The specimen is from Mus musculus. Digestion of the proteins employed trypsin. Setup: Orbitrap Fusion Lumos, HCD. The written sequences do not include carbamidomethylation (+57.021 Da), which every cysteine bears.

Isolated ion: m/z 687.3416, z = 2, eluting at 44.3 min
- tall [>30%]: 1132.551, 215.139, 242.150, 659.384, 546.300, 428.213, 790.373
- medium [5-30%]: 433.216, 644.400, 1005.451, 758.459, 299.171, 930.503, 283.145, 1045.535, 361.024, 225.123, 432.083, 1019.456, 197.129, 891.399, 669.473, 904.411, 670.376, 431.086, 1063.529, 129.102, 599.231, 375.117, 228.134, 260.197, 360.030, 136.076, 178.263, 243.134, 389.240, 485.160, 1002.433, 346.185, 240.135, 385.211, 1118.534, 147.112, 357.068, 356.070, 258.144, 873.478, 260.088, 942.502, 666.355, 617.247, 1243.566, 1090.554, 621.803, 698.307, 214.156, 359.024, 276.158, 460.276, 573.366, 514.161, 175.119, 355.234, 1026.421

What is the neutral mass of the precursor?
In daltons, 1372.669, from (m/z − 1.00728) × 2.

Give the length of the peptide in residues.
It has 11 residues.

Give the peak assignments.
y1 147.112, y2 276.158, y3 389.240, y7 891.399, y8 1019.456, y9 1132.551, b2 242.150, b3 355.234, y1-H2O 129.102, y2-H2O 258.144, y8-NH3 1002.433, y10-NH3 1243.566, y10-H2O(2+) 621.803, b2-NH3 225.123, a2 214.156

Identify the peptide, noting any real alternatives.
1) IQLQDEEELEK	99%
Probably co-isolated: EISDGDVIISGNR, charge 2, m/z 687.84; its peaks: y1 175.119, b2 243.134, y3 346.185, y4 433.216, y5 546.300, b6 617.247, y6 659.384, y8 873.478, y9 930.503, y10 1045.535